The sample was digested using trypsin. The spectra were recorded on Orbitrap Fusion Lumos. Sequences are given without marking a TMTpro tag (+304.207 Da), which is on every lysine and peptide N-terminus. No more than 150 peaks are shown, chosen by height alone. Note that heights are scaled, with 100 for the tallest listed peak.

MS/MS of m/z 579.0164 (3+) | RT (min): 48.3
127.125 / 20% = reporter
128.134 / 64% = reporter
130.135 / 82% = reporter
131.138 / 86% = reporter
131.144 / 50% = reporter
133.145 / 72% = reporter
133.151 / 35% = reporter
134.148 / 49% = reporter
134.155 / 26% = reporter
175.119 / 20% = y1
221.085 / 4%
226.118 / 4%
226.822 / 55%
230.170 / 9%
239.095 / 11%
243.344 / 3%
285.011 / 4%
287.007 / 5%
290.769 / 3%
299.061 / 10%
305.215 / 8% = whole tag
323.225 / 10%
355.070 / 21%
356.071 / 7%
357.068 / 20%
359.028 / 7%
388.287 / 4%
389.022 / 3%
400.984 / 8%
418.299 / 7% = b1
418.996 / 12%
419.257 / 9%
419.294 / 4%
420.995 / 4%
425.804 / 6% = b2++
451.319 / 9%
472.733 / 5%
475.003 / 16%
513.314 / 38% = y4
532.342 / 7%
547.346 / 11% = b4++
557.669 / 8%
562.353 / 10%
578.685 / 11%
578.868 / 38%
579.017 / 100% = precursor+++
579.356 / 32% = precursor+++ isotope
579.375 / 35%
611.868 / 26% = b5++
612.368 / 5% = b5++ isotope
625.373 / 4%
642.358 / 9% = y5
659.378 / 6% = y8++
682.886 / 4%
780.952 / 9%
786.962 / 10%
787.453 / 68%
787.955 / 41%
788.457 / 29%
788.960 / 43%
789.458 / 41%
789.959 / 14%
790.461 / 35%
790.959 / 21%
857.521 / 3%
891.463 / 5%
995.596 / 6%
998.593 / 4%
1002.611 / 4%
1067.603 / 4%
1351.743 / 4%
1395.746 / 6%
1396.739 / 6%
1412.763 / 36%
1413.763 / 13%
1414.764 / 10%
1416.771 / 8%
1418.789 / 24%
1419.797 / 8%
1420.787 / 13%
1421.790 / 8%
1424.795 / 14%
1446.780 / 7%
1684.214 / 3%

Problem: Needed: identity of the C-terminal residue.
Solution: Arginine (R)

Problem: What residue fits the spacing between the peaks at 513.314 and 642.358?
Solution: Peak-to-peak difference 129.044; matches glutamine (Q) with deamidation, residue mass 129.043.

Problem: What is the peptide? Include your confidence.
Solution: LKNEQ[Deamidated]PQIR
Confidence: 0.99

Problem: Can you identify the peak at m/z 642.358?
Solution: The signal at m/z 642.358 corresponds to y5, namely the last 5 residues (QPQIR), charge 1+.

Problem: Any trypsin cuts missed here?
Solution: 1 (after K2).